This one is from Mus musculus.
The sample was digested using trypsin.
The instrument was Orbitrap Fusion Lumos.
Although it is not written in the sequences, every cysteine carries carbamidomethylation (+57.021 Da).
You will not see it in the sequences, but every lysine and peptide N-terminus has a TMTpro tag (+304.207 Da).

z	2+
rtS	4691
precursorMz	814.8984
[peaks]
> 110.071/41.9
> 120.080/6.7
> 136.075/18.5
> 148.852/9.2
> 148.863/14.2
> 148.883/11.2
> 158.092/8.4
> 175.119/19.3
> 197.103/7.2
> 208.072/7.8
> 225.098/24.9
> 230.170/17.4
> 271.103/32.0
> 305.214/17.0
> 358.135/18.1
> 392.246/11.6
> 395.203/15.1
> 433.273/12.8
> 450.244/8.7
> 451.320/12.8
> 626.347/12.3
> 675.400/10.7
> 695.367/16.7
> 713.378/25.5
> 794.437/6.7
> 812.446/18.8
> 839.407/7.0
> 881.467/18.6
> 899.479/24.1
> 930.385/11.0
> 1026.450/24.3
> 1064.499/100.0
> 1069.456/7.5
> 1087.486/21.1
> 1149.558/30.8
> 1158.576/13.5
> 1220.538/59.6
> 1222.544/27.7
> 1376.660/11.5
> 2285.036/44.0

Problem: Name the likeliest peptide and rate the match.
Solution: {"SFSSVSMQLSHD": "very high"}

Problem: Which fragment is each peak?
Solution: [(271.103, "y2"), (358.135, "y3"), (392.246, "b1"), (626.347, "b3"), (713.378, "b4"), (812.446, "b5"), (899.479, "b6"), (1158.576, "b8"), (695.367, "b4-H2O"), (794.437, "b5-H2O"), (881.467, "b6-H2O"), (110.071, "immonium H"), (120.080, "immonium F"), (305.214, "cleaved tag")]